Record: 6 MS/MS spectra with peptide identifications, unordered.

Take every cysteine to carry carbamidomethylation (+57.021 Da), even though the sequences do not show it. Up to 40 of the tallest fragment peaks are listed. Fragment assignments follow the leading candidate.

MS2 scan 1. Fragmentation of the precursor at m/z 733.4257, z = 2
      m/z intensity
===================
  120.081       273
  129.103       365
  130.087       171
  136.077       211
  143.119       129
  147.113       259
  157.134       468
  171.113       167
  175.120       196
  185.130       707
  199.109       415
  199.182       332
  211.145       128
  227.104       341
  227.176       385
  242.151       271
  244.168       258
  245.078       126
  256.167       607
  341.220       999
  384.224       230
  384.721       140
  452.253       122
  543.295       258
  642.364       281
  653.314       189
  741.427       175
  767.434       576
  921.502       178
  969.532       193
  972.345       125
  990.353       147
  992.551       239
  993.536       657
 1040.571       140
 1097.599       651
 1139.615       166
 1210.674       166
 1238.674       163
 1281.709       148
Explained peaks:
mz,ion
147.113,y1 +K
543.295,y5
642.364,y6 +V
741.427,y7 +V
969.532,y9 +DL
1040.571,y10 +A
1097.599,y11 +G
1210.674,y12 +L
1281.709,y13 +A
185.130,b2 +AL
256.167,b3 +A
129.103,y1-H2O
130.087,y1-NH3
157.134,a2
242.151,int ALG
Ranked matches:
* ALALGADLVVHSATK: very strong

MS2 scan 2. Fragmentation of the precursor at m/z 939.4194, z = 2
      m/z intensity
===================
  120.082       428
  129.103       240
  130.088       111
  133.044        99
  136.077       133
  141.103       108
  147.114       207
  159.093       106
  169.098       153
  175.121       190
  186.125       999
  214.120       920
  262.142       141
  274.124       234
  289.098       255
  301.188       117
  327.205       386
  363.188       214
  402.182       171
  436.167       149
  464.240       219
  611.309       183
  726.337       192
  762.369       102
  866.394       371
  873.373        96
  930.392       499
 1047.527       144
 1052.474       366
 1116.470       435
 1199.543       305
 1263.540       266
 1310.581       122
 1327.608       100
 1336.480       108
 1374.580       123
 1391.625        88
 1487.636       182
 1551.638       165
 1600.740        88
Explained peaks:
mz,ion
147.114,y1 +K
262.142,y2 +D
363.188,y3 +T
464.240,y4 +T
611.309,y5 +F
726.337,y6 +D
873.373,y7 +M[+15.9949]
930.392,y8 +G
1116.470,y9 +W
1263.540,y10 +F
1551.638,y12 +CQ
214.120,b2 +NV
327.205,b3 +L
762.369,b6 +CQF
129.103,y1-H2O
130.088,y1-NH3
866.394,y8-CH4SO
1052.474,y9-CH4SO
1199.543,y10-CH4SO
1327.608,y11-CH4SO
1374.580,y11-NH3
1487.636,y12-CH4SO
186.125,a2
274.124,int LC
289.098,int CQ
402.182,int LCQ
436.167,int CQF
120.082,imm(F)
133.044,imm(C(cam))
159.093,imm(W)
Ranked matches:
* NVLCQFWGM[+15.9949]DFTTDK: very strong

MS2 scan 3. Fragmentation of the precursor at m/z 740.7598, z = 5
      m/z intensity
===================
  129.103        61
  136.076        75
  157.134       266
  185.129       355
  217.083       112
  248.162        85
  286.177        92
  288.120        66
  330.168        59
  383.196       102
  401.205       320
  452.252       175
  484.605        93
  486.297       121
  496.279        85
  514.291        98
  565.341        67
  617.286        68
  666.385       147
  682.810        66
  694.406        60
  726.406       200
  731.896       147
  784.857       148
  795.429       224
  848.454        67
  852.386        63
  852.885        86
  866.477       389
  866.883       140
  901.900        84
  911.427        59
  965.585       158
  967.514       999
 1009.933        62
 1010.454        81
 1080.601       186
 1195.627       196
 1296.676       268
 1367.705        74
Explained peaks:
mz,ion
248.162,y2 +TK
965.585,y9
452.252,y12+++ +ELM[+15.9949]
726.406,y13++ +P
484.605,y13+++
911.427,b9
617.286,b12++ +QGH
682.810,b13++ +M
784.857,b15++ +FG
901.900,b17++ +YA
1009.933,b19++ +TD
129.103,y1-H2O
694.406,y13-CH4SO++
286.177,int LAT
288.120,int ATD
136.076,imm(Y)
Ranked matches:
* RPEDIGAGDQGHMFGYATDETPELM[+15.9949]PLSHVLATK: strong

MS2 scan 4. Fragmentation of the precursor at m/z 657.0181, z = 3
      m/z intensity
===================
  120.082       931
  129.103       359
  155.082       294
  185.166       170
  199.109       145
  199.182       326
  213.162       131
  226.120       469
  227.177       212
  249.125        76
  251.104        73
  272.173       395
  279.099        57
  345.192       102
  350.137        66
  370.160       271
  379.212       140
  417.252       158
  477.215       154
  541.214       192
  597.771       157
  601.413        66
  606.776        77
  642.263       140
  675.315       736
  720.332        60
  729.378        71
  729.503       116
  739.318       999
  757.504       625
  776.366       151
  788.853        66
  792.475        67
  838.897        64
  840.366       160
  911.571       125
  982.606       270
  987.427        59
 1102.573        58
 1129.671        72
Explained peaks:
mz,ion
541.214,y4
642.263,y5 +T
739.318,y6 +P
370.160,y6++
840.366,y7 +T
987.427,y8 +F
606.776,y11++ +PGA
601.413,b5
757.504,b7 +GV
911.571,b9 +PG
982.606,b10 +A
1129.671,b11 +F
129.103,y1-H2O
477.215,y4-CH4SO
675.315,y6-CH4SO
776.366,y7-CH4SO
597.771,y11-H2O++
729.503,a7
155.082,int PG
185.166,int VI-CO
199.109,int TP
199.182,int IL-CO
213.162,int VI
226.120,int PGA
227.177,int IL
249.125,int FT
417.252,int LFGV
120.082,imm(F)
Ranked matches:
* KVILFGVPGAFTPTCSM[+15.9949]K: strong

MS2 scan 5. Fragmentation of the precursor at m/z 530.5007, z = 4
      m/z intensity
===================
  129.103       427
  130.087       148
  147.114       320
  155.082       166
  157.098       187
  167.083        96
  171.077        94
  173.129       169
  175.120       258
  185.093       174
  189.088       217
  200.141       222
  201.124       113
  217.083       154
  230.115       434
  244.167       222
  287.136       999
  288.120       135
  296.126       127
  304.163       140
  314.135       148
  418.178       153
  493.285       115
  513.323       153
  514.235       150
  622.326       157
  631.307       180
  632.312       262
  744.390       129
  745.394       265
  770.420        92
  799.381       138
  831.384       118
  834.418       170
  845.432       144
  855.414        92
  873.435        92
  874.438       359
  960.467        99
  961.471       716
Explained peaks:
mz,ion
147.114,y1 +K
493.285,y4 +AM[+15.9949]K
622.326,y5 +E
831.384,y13++
201.124,b2 +LS
129.103,y1-H2O
130.087,y1-NH3
799.381,y13-CH4SO++
173.129,a2
Ranked matches:
* LSEQTERYDEM[+15.9949]VEAM[+15.9949]KK: strong

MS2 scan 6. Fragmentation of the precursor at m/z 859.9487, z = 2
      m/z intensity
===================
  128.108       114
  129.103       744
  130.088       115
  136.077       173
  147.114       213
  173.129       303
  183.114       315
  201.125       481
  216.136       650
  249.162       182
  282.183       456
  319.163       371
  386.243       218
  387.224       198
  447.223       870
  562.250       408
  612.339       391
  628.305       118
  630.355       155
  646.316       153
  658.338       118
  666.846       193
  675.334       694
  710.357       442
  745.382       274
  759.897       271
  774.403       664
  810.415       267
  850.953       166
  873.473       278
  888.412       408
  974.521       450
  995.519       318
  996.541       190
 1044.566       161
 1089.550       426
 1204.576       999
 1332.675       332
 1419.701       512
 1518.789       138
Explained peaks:
mz,ion
147.114,y1 +K
319.163,y3 +GD
447.223,y5 +GA
562.250,y6 +D
675.334,y7 +L
774.403,y8 +V
873.473,y9 +V
974.521,y10 +T
1089.550,y11 +D
1204.576,y12 +D
1332.675,y13 +K
666.846,y13++
1419.701,y14 +S
710.357,y14++
1518.789,y15 +V
759.897,y15++
810.415,y16++ +T
201.125,b2 +VT
387.224,b4 +VS
630.355,b6 +KD
745.382,b7 +D
1044.566,b10 +TVV
129.103,y1-H2O
130.088,y1-NH3
183.114,b2-H2O
282.183,b3-H2O
612.339,b6-H2O
173.129,a2
850.953,precursor-H2O++
216.136,int SK
Ranked matches:
* VTVSKDDTVVLDGAGDK: very strong

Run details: organism=Arabidopsis thaliana. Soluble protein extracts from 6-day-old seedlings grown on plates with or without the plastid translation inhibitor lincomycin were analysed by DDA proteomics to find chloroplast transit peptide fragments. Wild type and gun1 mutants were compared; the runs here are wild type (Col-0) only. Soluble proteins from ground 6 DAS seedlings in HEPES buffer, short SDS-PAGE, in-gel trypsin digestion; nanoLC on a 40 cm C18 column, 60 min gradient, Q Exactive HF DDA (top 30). Digestion enzyme: trypsin.